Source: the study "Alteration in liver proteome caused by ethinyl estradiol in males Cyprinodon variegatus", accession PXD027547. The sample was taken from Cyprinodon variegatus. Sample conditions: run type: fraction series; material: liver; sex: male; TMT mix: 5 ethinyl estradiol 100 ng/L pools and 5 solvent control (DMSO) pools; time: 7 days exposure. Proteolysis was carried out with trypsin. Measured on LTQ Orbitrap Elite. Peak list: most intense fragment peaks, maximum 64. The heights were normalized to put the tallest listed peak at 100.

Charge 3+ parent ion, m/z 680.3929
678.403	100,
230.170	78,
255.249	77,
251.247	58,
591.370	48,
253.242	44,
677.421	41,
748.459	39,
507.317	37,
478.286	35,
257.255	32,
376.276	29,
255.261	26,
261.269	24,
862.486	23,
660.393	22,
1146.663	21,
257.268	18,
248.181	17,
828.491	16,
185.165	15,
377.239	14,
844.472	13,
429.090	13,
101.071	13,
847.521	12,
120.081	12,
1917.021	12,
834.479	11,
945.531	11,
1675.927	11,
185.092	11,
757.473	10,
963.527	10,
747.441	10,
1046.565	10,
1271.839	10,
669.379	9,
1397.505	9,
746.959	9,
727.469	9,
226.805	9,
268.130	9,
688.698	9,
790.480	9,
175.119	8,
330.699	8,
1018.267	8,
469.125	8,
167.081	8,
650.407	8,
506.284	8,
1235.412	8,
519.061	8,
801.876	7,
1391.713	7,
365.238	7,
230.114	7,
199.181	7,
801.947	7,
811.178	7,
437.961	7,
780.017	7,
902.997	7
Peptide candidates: {"(+229.16)-FTISPSTTQVAGIMK(+229.16)": "firm, 99%"}
Modifications: a TMT 6/10/11-plex tag on the N-terminus and a TMT 6/10/11-plex tag on K15
Formula: C86[13C]8H157N19[15N]2O26S
Theoretical neutral mass: 2038.1538 Da
Explained intensity: 47%
Bond coverage: 11 of 14
Source protein: F-actin-capping protein subunit alpha (A0A3Q2GFF1)
Protein positions: 179-193
Measured neutral mass: 2038.157 Da
Peak identities: 101.071: Q immonium | 120.081: F immonium | 230.170: cleaved tag | 330.699: y4-NH3++ | 376.276: y1 | 377.239: b1 | 478.286: b2 | 507.317: y2 | 591.370: b3 | 650.407: a4 | 660.393: b4-H2O | 677.421: y4 | 678.403: b4 | 748.459: y5 | 844.472: b6-H2O | 847.521: y6 | 862.486: b6 | 945.531: b7-H2O | 963.527: b7 | 1046.565: b8-H2O